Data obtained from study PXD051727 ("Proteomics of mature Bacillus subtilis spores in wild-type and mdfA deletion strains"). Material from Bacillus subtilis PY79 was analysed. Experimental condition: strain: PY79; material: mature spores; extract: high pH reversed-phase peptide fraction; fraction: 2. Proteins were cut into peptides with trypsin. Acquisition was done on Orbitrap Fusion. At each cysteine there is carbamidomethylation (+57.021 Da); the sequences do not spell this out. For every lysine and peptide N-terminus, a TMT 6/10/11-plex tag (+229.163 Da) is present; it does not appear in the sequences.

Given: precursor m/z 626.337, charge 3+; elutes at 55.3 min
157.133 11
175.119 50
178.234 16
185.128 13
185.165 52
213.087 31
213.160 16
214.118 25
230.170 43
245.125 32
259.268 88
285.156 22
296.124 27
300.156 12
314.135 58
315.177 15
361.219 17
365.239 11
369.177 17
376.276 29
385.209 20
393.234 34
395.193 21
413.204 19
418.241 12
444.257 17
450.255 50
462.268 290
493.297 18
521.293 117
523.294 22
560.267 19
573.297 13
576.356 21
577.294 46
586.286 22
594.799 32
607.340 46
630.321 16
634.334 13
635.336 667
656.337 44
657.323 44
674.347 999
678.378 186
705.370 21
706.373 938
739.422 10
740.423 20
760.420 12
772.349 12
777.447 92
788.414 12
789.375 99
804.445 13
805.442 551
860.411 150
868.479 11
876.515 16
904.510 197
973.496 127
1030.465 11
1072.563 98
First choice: YGANAVVIADPDTVSR
Posterior probability: 99%
Modifications: only the fixed ones
Monoisotopic mass: 1875.9893 Da
Bond coverage: 14 of 15
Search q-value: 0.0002
Protein match: Probable spore germination lipoprotein YlaJ (ylaJ, O07634)
Residues: 116-131
Protein's organism: Bacillus subtilis
Neutral mass: 1875.989 Da
Residues the ladder does not order: V14-S15
Ions assigned: 175.119: y1+; 361.219: y3+; 462.268: y4+; 577.294: y5+; 674.347: y6+; 789.375: y7+; 395.193: y7++; 860.411: y8+; 973.496: y9+; 1072.563: y10+; 393.234: b1+; 450.255: b2+; 521.293: b3+; 635.336: b4+; 706.373: b5+; 805.442: b6+; 904.510: b7+; 245.125: y2-NH3+; 444.257: y4-H2O+; 560.267: y5-NH3+; 656.337: y6-H2O+; 657.323: y6-NH3+; 772.349: y7-NH3+; 705.370: y14-H2O++; 788.414: b6-NH3+; 365.239: a1+; 493.297: a3+; 607.340: a4+; 678.378: a5+; 777.447: a6+; 876.515: a7+; 157.133: internal IA-CO; 185.128: internal IA; 185.165: internal VI-CO; 213.087: internal DP; 213.160: internal VI; 285.156: internal NAV; 296.124: internal PDT-H2O; 300.156: internal IAD; 314.135: internal PDT; 413.204: internal PDTV; 230.170: cleaved tag